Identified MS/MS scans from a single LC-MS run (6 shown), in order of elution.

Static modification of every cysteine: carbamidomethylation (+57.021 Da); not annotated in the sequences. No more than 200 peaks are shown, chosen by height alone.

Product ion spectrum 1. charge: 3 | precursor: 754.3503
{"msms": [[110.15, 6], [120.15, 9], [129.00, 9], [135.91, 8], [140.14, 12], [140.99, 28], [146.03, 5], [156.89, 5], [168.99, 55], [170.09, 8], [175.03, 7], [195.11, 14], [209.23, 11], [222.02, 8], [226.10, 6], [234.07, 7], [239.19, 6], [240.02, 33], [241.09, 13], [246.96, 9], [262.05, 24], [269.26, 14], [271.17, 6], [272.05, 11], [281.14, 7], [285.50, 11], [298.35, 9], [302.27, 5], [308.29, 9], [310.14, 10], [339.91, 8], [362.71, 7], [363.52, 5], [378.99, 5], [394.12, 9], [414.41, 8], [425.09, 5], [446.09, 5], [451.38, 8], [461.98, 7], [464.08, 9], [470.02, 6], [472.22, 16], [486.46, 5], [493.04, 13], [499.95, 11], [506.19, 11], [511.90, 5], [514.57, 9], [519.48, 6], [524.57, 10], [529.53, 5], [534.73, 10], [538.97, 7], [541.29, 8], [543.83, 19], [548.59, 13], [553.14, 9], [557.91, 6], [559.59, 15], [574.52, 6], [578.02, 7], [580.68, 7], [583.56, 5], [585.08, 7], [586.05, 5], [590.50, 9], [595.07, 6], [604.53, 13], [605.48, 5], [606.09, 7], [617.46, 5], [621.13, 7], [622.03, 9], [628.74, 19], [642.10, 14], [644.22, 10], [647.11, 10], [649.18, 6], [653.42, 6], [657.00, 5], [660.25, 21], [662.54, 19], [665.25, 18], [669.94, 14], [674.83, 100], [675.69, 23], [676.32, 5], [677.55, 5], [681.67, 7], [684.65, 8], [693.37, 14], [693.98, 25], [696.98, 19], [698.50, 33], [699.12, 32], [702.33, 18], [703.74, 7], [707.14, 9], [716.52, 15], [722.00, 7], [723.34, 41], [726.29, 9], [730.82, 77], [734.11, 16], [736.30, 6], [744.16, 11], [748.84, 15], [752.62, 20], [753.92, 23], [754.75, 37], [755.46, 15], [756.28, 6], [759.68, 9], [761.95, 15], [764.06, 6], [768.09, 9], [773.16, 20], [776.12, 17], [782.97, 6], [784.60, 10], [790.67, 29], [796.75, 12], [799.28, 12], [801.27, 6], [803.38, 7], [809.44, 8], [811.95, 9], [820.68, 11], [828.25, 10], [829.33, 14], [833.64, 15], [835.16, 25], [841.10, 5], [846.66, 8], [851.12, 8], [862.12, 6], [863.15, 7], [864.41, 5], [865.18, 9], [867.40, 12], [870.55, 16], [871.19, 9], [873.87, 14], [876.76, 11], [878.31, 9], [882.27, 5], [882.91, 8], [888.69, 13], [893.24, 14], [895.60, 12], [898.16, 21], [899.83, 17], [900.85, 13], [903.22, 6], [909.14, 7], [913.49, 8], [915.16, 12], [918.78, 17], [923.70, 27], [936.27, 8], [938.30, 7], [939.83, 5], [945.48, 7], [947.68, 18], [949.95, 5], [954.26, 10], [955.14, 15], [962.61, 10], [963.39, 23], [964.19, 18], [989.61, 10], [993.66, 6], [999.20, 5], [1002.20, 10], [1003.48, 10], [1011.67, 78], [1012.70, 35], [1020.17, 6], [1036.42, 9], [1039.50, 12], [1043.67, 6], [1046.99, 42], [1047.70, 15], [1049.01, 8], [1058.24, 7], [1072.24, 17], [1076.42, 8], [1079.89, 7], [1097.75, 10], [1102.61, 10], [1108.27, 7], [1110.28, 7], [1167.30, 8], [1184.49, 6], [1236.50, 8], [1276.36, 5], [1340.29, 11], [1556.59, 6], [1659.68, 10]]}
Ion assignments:
234.07	y2 +SK
464.08	y4 +ET
595.07	y5 +M
723.34	y6 +K
1167.30	y11
1011.67	y20²⁺
674.83	y20³⁺
1046.99	y21²⁺ +A
698.50	y21³⁺
730.82	y22³⁺ +P
168.99	b2 +AP
240.02	b3 +A
129.00	y1-H2O
1036.42	y10-NH3
222.02	b3-H2O
140.99	a2
Proposed sequence: APAPEAGDGKAENGSGEKMETSK
Confidence: 90%
PTMs: none
Precursor mass error: +0.6 ppm
Share of listed intensity explained: 21%
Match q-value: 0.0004
Source protein: Heat shock protein 27 (Hsp27, P02518)

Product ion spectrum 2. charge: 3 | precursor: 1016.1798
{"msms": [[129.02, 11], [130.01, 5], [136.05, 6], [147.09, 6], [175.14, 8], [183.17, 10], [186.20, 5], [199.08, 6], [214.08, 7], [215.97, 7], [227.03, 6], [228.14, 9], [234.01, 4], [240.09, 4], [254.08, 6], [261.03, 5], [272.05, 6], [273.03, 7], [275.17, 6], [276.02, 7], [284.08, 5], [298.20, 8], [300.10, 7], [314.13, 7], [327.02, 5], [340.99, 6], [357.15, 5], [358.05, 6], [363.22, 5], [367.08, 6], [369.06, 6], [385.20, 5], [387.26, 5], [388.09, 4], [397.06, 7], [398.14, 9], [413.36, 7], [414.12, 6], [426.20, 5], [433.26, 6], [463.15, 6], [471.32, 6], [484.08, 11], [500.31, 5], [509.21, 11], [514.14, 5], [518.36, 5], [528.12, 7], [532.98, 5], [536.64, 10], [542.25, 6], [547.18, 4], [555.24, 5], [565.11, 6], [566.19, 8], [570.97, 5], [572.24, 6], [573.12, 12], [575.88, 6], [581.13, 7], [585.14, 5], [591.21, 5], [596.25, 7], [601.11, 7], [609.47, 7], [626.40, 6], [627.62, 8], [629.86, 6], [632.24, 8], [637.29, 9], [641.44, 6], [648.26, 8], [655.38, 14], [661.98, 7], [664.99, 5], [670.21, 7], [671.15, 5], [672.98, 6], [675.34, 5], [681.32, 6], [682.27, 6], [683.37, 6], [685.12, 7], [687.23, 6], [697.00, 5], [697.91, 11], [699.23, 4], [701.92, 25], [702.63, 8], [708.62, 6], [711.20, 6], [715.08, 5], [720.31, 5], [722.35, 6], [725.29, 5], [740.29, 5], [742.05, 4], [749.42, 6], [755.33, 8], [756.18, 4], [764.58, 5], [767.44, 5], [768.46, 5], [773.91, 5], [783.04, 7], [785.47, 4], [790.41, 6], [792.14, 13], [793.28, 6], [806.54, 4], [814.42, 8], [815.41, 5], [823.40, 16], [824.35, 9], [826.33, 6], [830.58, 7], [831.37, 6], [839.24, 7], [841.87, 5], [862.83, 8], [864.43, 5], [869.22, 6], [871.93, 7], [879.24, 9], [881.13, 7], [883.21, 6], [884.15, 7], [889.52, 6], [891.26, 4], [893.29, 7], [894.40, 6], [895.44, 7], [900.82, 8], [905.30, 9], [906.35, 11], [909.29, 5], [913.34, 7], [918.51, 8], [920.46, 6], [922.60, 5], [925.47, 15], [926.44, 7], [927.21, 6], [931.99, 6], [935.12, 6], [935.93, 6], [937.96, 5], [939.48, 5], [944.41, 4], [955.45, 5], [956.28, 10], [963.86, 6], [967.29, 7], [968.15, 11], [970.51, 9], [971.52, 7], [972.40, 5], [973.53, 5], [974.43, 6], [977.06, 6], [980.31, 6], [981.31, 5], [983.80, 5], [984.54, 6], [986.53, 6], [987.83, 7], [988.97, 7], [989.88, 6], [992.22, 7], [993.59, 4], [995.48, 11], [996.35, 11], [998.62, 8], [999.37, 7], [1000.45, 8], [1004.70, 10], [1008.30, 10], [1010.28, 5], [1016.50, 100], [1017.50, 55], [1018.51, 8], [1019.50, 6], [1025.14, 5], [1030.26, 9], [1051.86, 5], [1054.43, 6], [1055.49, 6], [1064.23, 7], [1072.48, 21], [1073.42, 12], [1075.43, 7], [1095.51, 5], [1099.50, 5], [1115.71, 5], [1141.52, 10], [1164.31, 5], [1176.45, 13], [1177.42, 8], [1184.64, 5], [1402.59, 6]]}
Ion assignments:
147.09	y1 +K
276.02	y2 +E
632.24	y5 +NLE
792.14	y6 +C
905.30	y7 +I
1176.45	y10 +GTI
1402.59	y12 +PE
701.92	y12²⁺
939.48	y16²⁺
542.25	b5
655.38	b6 +I
826.33	b8 +GN
925.47	b9 +V
1072.48	b10 +M(+15.99)
536.64	b10²⁺
749.42	b14²⁺
823.40	b15²⁺ +M(+15.99)
935.93	b17²⁺ +PE
129.02	y1-H2O
284.08	b3-NH3
637.29	b6-H2O
1055.49	b10-NH3
793.28	y6 13C
926.44	b9 13C
1073.42	b10 13C
1177.42	y10 13C
Proposed sequence: KATLQIGNVM(+15.99)PLSQM(+15.99)PEGTIICNLEEK
Confidence: 99%
PTMs: oxidation on M10 and oxidation on M15
Precursor mass error: -0.3 ppm
Share of listed intensity explained: 17%
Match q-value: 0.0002

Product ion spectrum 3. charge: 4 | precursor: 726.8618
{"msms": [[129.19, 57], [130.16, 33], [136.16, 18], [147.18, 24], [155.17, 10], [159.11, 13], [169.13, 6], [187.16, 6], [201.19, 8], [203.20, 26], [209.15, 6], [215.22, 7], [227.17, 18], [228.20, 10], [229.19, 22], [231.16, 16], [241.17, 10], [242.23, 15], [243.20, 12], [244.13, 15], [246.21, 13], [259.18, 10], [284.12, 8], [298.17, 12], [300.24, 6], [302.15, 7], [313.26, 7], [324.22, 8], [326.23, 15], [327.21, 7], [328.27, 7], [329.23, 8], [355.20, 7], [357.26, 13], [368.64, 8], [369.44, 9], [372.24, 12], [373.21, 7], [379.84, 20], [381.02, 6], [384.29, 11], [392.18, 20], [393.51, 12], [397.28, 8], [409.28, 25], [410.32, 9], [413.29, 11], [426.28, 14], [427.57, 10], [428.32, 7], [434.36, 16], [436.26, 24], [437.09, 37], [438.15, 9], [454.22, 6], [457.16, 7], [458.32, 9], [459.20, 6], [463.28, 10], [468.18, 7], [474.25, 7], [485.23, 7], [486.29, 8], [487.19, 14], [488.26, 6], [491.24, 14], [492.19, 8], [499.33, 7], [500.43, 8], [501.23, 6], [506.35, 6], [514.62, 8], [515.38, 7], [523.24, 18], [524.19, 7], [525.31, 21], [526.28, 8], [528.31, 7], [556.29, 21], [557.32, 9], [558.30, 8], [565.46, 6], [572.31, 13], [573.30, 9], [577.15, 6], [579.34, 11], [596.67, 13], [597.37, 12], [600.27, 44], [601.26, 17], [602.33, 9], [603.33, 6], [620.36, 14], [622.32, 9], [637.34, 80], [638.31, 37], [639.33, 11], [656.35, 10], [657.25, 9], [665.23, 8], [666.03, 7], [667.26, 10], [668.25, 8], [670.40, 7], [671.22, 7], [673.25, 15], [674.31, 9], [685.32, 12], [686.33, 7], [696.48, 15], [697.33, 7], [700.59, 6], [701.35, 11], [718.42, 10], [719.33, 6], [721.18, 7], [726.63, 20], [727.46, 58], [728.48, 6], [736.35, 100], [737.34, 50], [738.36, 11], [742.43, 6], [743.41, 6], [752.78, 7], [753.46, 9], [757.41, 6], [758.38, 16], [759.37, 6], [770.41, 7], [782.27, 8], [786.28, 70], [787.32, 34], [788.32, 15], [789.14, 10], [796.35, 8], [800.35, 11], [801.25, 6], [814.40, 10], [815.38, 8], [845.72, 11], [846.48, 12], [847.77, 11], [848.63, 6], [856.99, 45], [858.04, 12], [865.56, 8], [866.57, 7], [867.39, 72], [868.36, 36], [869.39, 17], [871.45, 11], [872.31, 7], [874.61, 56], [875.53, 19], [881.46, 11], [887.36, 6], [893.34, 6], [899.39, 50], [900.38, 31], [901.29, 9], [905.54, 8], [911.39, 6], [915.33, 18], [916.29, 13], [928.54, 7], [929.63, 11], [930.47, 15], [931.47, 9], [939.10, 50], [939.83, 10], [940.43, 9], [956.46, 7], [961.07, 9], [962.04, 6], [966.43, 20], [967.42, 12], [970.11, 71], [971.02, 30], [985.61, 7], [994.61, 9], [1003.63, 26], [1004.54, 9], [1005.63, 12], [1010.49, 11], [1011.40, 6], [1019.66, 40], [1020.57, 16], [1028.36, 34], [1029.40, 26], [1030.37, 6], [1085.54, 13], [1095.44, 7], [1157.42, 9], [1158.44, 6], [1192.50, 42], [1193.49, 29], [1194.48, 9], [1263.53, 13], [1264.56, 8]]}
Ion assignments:
147.18	y1 +K
246.21	y2 +V
409.28	y3 +Y
523.24	y4 +N
637.34	y5 +N
736.35	y6 +V
867.39	y7 +M
966.43	y8 +V
1095.44	y9 +E
1192.50	y10 +P
1263.53	y11 +A
696.48	y12²⁺ +K
874.61	y16²⁺
939.10	y17²⁺ +E
1003.63	y18²⁺ +E
300.24	b3 +IDA
437.09	b4 +H
600.27	b5 +Y
786.28	b6 +W
899.39	b7 +L
1028.36	b8 +E
1157.42	b9 +E
579.34	b9²⁺
665.23	b11²⁺ +GD
757.41	b13²⁺ +AL
856.99	b15²⁺ +KA
905.54	b16²⁺ +P
970.11	b17²⁺ +E
1019.66	b18²⁺ +V
392.18	y3-NH3
136.16	imm. Y
159.11	imm. W
410.32	y3 13C
438.15	b4 13C
524.19	y4 13C
601.26	b5 13C
638.31	y5 13C
737.34	y6 13C
787.32	b6 13C
868.36	y7 13C
900.38	b7 13C
967.42	y8 13C
1029.40	b8 13C
1158.44	b9 13C
1193.49	y10 13C
1264.56	y11 13C
Proposed sequence: IDAHYWLEEGDALKAPEVMVNNYVK
Confidence: 99%
PTMs: none
Precursor mass error: +0.6 ppm
Share of listed intensity explained: 45%
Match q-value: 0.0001

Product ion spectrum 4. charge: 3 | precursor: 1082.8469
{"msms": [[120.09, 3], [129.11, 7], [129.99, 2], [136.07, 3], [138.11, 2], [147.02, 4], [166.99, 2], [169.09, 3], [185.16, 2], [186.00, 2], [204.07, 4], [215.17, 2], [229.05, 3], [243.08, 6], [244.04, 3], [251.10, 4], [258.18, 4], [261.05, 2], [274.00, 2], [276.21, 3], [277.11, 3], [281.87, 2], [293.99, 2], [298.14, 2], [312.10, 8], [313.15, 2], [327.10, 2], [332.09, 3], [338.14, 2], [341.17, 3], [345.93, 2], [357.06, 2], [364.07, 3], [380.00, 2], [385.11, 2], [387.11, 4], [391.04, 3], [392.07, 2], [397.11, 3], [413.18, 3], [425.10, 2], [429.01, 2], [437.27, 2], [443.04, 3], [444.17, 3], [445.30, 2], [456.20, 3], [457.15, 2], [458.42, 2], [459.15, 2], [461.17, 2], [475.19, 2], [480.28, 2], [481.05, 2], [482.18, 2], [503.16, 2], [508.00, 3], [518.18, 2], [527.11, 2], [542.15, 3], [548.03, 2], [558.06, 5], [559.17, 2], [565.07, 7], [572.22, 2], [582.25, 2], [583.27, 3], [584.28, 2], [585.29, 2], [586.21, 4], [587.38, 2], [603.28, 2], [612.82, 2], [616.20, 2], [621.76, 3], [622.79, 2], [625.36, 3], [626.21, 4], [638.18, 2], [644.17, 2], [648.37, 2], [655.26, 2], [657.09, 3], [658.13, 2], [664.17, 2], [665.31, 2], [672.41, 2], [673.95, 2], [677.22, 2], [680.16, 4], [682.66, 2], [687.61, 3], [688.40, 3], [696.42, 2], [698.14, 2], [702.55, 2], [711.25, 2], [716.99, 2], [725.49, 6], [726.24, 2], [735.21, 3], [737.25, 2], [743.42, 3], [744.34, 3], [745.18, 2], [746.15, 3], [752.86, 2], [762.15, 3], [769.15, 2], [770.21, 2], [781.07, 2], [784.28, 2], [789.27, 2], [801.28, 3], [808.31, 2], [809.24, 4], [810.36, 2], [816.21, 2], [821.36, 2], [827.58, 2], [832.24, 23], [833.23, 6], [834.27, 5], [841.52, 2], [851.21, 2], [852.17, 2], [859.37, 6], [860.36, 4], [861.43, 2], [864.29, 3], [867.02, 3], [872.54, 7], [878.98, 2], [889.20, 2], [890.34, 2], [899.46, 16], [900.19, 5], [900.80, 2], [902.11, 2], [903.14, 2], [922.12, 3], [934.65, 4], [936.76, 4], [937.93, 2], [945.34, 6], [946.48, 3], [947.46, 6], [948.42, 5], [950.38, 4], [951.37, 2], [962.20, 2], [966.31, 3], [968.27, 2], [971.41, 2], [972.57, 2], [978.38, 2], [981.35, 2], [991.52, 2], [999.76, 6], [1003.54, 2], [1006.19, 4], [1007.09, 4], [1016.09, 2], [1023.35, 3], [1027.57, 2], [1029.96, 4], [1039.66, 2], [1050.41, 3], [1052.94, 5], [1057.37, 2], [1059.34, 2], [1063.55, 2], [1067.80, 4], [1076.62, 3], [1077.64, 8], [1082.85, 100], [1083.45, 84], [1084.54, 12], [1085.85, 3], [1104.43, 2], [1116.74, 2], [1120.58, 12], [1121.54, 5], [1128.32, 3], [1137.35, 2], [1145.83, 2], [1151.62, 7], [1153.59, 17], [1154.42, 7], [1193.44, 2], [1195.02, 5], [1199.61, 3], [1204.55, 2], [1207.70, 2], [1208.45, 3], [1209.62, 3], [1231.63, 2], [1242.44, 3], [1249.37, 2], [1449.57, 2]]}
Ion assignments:
147.02	y1 +K
276.21	y2 +E
565.07	y4 +CE
664.17	y5 +V
735.21	y6 +A
832.24	y7 +P
945.34	y8 +L
1242.44	y10 +CH
899.46	y15²⁺
186.00	b2 +KG
586.21	b6
746.15	b7 +C
859.37	b8 +I
1077.64	b10 +FA
1249.37	b12 +GD
1449.57	b14 +VT
725.49	b14²⁺
1151.62	b21²⁺
129.11	y1-H2O
548.03	y4-NH3
120.09	imm. F
587.38	b6 13C
833.23	y7 13C
860.36	b8 13C
946.48	y8 13C
Proposed sequence: KGETGICIFAGDVTPVDIMCHLPAVCEEK
Confidence: 99%
PTMs: only the fixed ones
Precursor mass error: -1.2 ppm
Share of listed intensity explained: 16%
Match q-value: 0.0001
Source protein: H/ACA ribonucleoprotein complex subunit 2 (NHP2, Q9V3U2)

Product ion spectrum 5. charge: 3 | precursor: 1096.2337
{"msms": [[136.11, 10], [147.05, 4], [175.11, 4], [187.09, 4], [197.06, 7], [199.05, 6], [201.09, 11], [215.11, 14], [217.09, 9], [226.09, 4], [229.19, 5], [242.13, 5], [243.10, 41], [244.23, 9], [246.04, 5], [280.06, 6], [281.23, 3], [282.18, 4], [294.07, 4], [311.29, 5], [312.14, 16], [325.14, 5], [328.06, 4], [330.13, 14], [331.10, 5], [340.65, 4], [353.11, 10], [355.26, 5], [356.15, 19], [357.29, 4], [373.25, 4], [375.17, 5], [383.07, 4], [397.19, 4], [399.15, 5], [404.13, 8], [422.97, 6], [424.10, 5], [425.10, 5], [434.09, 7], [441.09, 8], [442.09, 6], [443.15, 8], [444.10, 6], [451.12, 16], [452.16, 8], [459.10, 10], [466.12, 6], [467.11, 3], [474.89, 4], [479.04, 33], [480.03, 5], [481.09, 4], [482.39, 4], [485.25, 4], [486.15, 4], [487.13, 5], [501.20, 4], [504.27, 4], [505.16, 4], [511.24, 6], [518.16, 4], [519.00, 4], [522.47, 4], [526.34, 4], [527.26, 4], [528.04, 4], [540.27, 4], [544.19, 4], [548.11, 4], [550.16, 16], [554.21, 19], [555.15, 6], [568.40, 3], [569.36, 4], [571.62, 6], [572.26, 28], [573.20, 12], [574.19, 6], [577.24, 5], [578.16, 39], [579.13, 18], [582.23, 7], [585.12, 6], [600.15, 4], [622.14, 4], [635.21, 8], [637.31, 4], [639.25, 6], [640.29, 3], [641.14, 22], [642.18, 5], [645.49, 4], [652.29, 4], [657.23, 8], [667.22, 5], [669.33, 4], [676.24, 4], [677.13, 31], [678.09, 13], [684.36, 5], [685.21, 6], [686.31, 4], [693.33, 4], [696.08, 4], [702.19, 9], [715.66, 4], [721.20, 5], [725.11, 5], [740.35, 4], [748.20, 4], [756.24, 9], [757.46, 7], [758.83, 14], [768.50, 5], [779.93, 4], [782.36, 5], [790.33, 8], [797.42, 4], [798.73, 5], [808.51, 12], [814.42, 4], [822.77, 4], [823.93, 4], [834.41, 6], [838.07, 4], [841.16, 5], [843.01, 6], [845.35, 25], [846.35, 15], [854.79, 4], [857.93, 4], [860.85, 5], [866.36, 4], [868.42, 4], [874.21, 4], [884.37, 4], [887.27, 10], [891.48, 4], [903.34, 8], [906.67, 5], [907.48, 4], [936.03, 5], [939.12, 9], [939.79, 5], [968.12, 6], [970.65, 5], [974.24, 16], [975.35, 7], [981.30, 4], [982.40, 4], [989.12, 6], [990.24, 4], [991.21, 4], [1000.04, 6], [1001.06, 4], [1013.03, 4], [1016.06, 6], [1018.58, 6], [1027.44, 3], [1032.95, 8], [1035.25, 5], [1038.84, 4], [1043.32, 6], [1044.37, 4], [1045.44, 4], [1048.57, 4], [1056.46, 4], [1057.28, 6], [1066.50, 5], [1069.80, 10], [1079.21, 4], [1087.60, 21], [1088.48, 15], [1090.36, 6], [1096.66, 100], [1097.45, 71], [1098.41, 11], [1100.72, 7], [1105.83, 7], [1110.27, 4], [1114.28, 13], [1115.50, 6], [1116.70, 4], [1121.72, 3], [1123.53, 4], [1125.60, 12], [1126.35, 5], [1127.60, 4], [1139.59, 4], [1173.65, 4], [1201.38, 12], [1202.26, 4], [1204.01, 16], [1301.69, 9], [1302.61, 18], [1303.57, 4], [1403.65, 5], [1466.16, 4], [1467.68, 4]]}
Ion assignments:
147.05	y1 +K
434.09	y4 +GTE
635.21	y6 +SN
845.35	y8 +PL
974.24	y9 +E
1087.60	y10 +L
860.85	y15²⁺
1125.60	y19²⁺
1204.01	y21²⁺ +GV
1301.69	y23²⁺ +PV
1466.16	y26²⁺ +SEL
243.10	b2 +LE
356.15	b3 +I
443.15	b4 +S
572.26	b5 +E
782.36	b7 +LP
1100.72	b19²⁺
554.21	b5-H2O
215.11	a2
136.11	imm. Y
357.29	b3 13C
555.15	b5-H2O 13C
573.20	b5 13C
846.35	y8 13C
975.35	y9 13C
1088.48	y10 13C
Proposed sequence: LEISELPVGVWTQNYKENVLEPLSNGTEK
Confidence: 99%
PTMs: none
Precursor mass error: +0.7 ppm
Share of listed intensity explained: 21%
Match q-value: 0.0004
Source protein: DNA topoisomerase 2 (Top2, P15348)

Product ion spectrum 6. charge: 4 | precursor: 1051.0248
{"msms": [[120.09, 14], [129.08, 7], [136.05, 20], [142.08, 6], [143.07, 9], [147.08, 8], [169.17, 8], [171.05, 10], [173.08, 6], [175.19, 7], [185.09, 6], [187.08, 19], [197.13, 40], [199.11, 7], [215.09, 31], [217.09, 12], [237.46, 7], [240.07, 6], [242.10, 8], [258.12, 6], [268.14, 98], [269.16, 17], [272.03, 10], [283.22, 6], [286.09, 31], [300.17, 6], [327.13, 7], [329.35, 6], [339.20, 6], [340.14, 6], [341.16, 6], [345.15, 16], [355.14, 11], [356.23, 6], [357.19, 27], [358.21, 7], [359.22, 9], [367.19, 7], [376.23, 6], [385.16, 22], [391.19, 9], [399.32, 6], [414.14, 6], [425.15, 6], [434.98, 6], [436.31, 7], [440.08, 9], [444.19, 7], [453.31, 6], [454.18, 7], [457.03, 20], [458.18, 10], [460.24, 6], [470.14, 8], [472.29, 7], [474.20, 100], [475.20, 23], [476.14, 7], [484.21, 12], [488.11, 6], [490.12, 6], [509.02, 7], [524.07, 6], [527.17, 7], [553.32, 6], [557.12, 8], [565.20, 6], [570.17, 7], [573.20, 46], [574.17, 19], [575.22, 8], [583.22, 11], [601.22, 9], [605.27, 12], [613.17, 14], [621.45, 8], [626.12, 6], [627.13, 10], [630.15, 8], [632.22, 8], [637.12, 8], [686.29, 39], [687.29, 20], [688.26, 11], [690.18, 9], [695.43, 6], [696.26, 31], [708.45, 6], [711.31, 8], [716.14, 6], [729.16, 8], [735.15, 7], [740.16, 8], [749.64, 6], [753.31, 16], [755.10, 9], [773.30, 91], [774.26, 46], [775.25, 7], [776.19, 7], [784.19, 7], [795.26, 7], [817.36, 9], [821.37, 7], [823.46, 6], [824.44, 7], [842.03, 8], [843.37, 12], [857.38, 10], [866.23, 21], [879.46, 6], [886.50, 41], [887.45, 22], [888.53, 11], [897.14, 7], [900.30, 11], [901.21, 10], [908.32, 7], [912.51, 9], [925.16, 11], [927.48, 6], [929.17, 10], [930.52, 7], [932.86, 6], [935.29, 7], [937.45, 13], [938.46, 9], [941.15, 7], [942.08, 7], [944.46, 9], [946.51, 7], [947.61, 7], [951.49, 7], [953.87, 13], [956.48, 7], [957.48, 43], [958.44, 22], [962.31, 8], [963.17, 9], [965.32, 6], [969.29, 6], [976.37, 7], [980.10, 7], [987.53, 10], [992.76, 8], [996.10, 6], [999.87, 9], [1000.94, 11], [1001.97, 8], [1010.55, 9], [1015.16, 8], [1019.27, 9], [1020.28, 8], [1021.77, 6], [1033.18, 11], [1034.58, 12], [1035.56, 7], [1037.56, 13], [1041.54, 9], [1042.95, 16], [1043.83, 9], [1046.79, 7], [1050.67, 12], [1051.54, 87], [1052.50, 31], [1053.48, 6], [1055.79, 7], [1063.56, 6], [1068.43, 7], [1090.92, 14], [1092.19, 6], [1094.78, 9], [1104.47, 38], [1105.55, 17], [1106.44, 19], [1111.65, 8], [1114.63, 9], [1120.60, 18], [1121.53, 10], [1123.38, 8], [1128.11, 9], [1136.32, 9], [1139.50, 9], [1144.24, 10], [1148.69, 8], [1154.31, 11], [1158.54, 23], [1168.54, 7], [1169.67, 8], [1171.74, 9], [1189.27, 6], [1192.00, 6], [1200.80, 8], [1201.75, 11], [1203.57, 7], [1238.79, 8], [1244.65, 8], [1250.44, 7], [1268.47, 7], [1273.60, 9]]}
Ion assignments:
474.20	y4
573.20	y5 +V
686.29	y6 +L
773.30	y7 +S
886.50	y8 +L
957.48	y9 +A
1104.47	y10 +F
215.09	b2 +LT
286.09	b3 +A
385.16	b4 +V
472.29	b5 +S
601.22	b6 +E
1042.95	b18²⁺
197.13	b2-H2O
268.14	b3-H2O
367.19	b4-H2O
454.18	b5-H2O
583.22	b6-H2O
711.31	b7-H2O
187.08	a2
258.12	a3
357.19	a4
120.09	imm. F
136.05	imm. Y
475.20	y4 13C
574.17	y5 13C
687.29	y6 13C
774.26	y7 13C
887.45	y8 13C
958.44	y9 13C
1105.55	y10 13C
Proposed sequence: LTAVSEQLSYIIQQNHEELTKDDDYYFALSLVPAMR
Confidence: 99%
PTMs: none
Precursor mass error: -0.6 ppm
Share of listed intensity explained: 38%
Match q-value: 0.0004

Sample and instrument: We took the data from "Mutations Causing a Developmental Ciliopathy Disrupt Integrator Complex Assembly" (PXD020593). Species listed for the study: Drosophila melanogaster and Homo sapiens. Sample conditions: strain: S2. Protease for the digest: trypsin. The experiment used Orbitrap Fusion as its mass spectrometer. MS2 resolution: low (0.5 m/z tolerance).